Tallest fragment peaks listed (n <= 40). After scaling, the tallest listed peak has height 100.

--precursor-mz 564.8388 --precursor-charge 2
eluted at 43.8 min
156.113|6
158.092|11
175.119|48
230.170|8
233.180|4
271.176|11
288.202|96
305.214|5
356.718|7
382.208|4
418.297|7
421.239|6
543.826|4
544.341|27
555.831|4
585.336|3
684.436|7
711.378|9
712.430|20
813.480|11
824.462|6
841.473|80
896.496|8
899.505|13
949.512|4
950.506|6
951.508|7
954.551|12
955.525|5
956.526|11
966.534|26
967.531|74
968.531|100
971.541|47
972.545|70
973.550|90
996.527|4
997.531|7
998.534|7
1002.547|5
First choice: [TMTpro]-LS[Dehydrated]GPAELR (high, 90%)
Modifications: a TMTpro tag on the N-terminus and dehydration on S2 | Molecular formula: C44[13C]7H86N12[15N]2O14 | Monoisotopic mass: 1127.6623 Da | Stretches of unproven order: S2-G3, P4-A5
Fragment ions:
y1-NH3 158.09
y1 175.12
y2-NH3 271.18
y2 288.20
tag ion 305.21
b1 418.30
b3 544.34
parent-H2O²⁺ 555.83
y5 585.34
a5 684.44
y7 711.38
b5 712.43
a6 813.48
b6 841.47
b7 954.55

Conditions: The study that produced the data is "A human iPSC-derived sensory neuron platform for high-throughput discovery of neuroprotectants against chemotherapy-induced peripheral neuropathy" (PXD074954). The biological source of the sample is Homo sapiens. Conditions of this sample: run type: fraction series; extract: Fe-NTA phosphopeptide enrichment; fraction: 23. Enzymatic digestion was performed using trypsin. The mass spectrometer used was Orbitrap Ascend, with HCD as the fragmentation method.